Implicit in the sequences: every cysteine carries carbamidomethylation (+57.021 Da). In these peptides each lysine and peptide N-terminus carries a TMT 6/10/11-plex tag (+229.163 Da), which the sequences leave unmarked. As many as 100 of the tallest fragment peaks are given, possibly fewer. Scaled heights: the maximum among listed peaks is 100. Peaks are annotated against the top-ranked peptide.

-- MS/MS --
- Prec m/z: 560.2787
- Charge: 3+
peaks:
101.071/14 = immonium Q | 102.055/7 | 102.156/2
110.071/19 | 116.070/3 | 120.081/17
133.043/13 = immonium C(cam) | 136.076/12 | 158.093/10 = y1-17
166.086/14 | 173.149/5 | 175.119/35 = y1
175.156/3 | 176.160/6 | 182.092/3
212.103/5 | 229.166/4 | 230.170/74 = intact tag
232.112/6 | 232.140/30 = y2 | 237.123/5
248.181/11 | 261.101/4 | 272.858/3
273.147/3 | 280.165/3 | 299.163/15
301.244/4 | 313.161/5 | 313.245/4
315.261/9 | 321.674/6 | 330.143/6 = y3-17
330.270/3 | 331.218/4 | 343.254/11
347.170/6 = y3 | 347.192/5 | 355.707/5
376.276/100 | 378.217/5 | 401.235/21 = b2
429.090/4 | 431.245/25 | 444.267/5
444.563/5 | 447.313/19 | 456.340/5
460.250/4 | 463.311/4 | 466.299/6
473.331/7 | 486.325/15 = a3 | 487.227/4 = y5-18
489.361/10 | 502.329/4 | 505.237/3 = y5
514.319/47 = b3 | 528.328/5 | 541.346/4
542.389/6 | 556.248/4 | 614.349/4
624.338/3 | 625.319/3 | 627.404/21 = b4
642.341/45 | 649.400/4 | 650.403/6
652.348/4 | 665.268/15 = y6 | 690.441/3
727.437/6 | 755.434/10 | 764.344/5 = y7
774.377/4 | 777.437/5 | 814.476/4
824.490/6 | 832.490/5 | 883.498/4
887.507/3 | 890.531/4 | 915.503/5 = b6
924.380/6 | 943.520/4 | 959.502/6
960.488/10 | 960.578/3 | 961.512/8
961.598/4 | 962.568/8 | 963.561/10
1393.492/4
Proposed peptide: GNLLQCVCTGN(deam)GR, probability 99%
Mods: deamidation on N11
Formula: C64[13C]4H116N21[15N]O23S2
Error: +0.8 ppm
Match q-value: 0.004
Taxon: Rattus norvegicus
Neutral mass: 1677.814 Da
Order taken from the database: G1-N2, Q5-C6, T9-G10

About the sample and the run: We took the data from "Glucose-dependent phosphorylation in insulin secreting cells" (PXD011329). The material is from Rattus norvegicus. Experimental condition: strain: INS-1E; material: cell lysate; medium: Krebs-Ringer bicarbonate HEPES buffer; multiplexed conditions: high glucose 16.7 mM and low glucose 2.5 mM at 5, 30 and 60 min. The peptides come from proteins digested with trypsin. Instrument | LTQ Orbitrap Elite.